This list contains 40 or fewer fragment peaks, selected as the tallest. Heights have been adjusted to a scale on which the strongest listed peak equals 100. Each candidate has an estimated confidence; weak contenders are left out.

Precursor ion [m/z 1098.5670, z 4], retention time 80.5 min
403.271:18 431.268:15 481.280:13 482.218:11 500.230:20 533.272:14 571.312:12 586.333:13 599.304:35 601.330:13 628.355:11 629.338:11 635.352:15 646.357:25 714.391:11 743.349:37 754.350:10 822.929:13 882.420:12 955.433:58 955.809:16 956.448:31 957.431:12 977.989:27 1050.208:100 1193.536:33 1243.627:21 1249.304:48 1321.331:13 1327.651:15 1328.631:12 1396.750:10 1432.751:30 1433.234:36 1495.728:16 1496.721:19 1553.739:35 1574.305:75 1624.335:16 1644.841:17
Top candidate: ILGFSQPDSSLVPSVPAVSVHRDEQNLLLVHTPDMPENPR (0.60)
Identified fragments: 743.349 y6 | 955.433 y8 | 1193.536 y10 | 1574.305 y28++ | 1249.304 y34+++ | 431.268 b4 | 646.357 b6 | 629.338 b6-NH3 | 403.271 a4 | 599.304 int PDSSLV

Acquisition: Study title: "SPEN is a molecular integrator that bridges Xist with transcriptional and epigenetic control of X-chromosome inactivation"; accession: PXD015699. The biological source of the sample is Mus musculus. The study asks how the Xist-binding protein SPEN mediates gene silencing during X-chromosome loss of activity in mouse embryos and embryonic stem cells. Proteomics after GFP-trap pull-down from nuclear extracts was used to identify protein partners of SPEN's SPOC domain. Sample conditions: material: nuclear extract; extract: GFP-trap immunoprecipitate. Digestion enzyme: trypsin. Instrument = Q Exactive HF-X; fragmentation = HCD.